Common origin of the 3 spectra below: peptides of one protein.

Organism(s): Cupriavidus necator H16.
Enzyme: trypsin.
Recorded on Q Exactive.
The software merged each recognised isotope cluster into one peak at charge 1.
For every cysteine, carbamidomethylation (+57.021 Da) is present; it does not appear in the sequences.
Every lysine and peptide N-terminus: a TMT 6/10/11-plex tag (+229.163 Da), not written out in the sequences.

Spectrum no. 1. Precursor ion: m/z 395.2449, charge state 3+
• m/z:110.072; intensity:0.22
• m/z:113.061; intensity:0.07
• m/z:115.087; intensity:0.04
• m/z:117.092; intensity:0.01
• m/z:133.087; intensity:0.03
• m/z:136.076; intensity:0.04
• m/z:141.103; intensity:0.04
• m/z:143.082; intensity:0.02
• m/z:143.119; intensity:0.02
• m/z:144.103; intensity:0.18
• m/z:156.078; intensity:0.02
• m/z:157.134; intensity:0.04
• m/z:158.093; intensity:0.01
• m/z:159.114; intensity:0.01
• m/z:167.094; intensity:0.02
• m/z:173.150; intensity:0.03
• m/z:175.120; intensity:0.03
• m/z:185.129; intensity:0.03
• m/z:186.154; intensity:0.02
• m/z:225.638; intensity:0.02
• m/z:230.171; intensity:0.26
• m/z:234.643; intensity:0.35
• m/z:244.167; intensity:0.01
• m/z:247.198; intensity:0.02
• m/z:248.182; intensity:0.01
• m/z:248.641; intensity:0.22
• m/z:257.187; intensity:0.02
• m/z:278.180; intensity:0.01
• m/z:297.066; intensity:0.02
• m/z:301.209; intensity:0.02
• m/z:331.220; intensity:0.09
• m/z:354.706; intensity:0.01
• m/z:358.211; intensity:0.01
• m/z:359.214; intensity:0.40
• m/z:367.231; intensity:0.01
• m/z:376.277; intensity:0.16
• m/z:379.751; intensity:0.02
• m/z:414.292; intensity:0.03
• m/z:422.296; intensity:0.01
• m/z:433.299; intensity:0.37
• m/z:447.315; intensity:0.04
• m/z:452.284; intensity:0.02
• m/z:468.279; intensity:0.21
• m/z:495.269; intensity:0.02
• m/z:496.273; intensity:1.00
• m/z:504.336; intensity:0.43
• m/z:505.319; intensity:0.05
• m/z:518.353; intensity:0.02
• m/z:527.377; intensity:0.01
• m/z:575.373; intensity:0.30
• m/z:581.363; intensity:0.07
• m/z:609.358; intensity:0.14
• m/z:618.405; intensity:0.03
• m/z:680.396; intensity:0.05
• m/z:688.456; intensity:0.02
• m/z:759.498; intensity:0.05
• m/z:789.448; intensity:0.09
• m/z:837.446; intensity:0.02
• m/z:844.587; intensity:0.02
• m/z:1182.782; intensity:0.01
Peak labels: y1 +K at 376.277; y2 +G at 433.299; y3 +A at 504.336; y4 +A at 575.373; y5 +L at 688.456; b1 +E at 359.214; b2 +H at 496.273; b2++ at 248.641; b3 +L at 609.358; b4 +A at 680.396; a1 at 331.220; a2 at 468.279; a3 at 581.363; internal-AA-CO at 115.087; internal-AA at 143.082; internal-LA-CO at 157.134; internal-LA at 185.129; immonium H at 110.072; cleaved tag at 230.171
Putative peptide: EHLAAGK (prob. 0.99)

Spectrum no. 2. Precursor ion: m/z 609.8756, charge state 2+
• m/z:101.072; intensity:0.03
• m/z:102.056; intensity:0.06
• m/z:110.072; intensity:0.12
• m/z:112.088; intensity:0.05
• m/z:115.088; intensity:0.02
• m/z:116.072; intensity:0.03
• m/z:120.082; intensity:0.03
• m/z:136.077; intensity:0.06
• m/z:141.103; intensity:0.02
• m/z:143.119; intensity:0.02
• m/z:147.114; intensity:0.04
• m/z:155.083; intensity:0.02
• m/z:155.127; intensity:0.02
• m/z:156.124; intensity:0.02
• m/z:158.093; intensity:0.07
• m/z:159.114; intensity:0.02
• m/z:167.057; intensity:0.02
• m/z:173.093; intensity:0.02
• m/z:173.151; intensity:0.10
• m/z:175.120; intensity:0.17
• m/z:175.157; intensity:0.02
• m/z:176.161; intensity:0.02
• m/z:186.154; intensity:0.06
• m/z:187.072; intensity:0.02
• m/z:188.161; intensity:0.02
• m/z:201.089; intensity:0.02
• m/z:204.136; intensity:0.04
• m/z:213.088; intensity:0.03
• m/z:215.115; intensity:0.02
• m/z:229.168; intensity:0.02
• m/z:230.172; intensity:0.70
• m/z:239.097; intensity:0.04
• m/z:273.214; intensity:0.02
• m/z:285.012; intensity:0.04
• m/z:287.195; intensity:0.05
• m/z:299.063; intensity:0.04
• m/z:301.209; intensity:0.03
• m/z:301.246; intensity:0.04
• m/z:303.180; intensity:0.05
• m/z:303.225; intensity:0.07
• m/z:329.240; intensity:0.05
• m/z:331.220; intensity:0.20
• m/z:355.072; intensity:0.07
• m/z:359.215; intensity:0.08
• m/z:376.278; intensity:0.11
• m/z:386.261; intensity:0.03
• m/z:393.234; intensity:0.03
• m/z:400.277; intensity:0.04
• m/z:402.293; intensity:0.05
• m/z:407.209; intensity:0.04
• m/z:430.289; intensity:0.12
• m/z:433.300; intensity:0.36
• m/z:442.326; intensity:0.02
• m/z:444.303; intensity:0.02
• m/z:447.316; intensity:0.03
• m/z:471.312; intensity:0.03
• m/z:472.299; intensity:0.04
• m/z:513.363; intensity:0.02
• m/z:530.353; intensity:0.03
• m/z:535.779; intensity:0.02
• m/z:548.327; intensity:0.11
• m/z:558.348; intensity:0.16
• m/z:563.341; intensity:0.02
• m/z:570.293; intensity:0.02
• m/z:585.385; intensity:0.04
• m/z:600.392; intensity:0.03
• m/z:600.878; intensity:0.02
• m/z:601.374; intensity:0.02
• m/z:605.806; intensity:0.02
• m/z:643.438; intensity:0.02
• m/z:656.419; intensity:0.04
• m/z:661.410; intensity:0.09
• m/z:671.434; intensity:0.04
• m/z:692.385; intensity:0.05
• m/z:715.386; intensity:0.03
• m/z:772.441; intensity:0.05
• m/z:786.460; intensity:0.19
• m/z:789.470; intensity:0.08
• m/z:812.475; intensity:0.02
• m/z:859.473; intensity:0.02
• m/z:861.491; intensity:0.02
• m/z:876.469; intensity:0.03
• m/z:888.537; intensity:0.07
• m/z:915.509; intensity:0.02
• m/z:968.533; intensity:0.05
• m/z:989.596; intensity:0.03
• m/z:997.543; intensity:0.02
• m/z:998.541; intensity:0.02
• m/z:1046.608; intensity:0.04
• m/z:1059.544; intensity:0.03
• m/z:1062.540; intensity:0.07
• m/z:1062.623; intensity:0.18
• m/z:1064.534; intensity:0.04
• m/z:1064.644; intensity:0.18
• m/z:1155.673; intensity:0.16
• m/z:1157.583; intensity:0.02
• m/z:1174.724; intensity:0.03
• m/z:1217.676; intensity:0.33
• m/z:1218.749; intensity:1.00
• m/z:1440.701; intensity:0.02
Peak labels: y1 +K at 376.278; y2 +G at 433.300; y3 +D at 548.327; y4 +I at 661.410; y5 +Q at 789.470; y6 +V at 888.537; b1 +T at 331.220; b2 +V at 430.289; b3 +Q at 558.348; b4 +I at 671.434; b5 +D at 786.460; y5-NH3 at 772.441; a1 at 303.225; a2 at 402.293; a3 at 530.353; a4 at 643.438; parent-H2O++ at 600.878; parent at 1218.749; immonium Q at 101.072; cleaved tag at 230.172
Putative peptide: TVQIDGK (prob. 0.99)

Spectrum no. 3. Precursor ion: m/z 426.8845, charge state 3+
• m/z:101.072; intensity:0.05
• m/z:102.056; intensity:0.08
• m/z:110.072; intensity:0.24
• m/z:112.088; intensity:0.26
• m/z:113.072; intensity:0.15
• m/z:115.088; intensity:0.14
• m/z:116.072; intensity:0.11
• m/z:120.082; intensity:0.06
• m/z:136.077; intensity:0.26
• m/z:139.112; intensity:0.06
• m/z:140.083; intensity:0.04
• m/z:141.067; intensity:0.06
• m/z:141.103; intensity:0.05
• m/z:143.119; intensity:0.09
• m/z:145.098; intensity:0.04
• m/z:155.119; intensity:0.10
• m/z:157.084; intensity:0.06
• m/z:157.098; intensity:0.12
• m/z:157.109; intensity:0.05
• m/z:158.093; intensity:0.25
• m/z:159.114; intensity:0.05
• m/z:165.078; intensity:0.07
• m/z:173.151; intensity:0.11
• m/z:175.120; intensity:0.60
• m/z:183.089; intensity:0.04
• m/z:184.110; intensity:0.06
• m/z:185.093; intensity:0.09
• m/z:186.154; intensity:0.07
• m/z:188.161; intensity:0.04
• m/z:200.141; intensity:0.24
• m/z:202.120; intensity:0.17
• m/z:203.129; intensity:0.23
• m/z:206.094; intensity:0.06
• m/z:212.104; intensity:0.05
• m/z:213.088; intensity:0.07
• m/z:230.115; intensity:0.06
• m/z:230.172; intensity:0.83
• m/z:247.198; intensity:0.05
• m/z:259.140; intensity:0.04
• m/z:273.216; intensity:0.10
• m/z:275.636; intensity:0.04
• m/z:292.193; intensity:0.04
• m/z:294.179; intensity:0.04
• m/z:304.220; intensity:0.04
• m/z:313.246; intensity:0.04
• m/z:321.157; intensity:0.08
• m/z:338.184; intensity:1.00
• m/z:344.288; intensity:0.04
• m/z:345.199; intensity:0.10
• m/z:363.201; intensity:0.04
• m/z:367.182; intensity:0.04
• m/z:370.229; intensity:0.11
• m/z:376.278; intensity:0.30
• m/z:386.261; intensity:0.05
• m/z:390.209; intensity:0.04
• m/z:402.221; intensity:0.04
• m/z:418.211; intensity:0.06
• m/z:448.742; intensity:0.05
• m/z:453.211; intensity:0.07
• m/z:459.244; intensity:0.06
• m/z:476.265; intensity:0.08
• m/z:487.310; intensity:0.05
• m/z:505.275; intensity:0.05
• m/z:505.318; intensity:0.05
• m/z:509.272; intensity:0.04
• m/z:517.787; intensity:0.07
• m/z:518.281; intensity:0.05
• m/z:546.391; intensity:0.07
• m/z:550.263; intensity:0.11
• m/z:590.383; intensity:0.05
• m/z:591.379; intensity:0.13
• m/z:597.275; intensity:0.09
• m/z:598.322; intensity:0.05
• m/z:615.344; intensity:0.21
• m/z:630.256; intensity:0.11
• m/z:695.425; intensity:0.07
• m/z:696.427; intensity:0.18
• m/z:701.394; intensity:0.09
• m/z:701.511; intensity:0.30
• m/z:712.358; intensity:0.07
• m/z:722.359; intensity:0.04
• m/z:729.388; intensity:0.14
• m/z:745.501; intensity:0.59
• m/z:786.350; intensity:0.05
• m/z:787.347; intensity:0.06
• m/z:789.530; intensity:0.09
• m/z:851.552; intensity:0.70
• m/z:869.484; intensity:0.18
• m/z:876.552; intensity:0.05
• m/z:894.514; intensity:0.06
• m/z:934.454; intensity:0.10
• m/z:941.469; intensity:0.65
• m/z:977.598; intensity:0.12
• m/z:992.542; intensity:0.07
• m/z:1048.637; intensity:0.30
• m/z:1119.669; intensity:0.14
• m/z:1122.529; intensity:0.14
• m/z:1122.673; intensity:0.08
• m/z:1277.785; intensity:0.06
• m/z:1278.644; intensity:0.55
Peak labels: y1 +R at 175.120; y2 +Y at 338.184; y3 +D at 453.211; y4 +P at 550.263; y4++ at 275.636; y8 at 934.454; b1 +D at 345.199; b2 +G at 402.221; b3 +G at 459.244; b4 +R at 615.344; b5 +N at 729.388; b7 +PD at 941.469; y1-H2O at 157.109; y1-NH3 at 158.093; y2-NH3 at 321.157; b4-NH3 at 598.322; b5-NH3 at 712.358; a5 at 701.394; parent at 1278.644; immonium R-NH3 at 112.088; immonium Y at 136.077; cleaved tag at 230.172
Putative peptide: DGGRNPDYR (prob. 0.99)

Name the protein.
Arginine biosynthesis bifunctional protein ArgJ (argJ, Q0K6N4).

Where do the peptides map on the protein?
EHLAAGK (66-72), TVQIDGK (167-173), DGGRNPDYR (354-362).

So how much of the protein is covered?
6% of the protein: 23 of 408 residues.